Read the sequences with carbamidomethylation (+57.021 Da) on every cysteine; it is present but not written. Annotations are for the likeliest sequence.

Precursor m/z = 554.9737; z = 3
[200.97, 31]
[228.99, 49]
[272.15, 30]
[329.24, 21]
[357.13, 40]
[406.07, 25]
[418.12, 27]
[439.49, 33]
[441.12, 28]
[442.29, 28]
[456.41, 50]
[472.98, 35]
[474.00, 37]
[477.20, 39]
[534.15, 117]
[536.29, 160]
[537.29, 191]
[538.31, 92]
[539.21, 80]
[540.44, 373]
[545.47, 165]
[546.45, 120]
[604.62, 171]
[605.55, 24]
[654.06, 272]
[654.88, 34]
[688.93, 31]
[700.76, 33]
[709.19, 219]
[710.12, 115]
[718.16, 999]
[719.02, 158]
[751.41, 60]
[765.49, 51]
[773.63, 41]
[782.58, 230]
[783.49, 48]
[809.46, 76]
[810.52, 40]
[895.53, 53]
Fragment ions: no ion series assigned
Leading candidate: unidentified
Precursor neutral mass: 1661.899 Da

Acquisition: The biological source of the sample is Homo sapiens. Sample details: strain: MCF-7; material: cells; extract: immunoprecipitate, in-gel trypsin digest. Cleaved with trypsin. MS2 resolution: low (0.5 m/z tolerance).